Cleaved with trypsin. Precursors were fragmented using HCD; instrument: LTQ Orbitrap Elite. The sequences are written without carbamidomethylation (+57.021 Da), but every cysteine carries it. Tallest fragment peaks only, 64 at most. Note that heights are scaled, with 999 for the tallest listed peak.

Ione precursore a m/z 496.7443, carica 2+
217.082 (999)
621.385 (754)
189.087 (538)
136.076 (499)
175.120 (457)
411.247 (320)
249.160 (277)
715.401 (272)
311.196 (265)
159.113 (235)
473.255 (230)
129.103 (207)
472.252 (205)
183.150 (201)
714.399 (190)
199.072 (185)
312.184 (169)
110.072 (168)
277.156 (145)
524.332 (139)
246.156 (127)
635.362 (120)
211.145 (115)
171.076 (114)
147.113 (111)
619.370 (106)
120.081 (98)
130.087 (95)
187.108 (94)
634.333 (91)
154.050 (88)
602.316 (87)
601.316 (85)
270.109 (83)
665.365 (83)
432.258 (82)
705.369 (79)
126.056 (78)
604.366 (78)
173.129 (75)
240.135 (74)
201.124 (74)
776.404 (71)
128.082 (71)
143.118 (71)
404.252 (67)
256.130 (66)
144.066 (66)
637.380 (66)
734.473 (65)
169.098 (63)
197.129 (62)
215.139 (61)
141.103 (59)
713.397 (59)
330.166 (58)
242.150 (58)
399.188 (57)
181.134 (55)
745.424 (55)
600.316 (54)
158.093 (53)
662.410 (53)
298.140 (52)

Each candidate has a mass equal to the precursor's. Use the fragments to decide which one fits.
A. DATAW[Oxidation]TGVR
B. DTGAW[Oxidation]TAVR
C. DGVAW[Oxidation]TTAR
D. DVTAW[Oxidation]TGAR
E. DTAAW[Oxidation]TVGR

E.

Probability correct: 90%
Labelled peaks: 158.093: y1-NH3 | 175.120: y1 | 189.087: a2 | 199.072: b2-H2O | 217.082: b2 | 270.109: b3-H2O | 432.258: y4 | 634.333: y5 | 705.369: y6 | 776.404: y7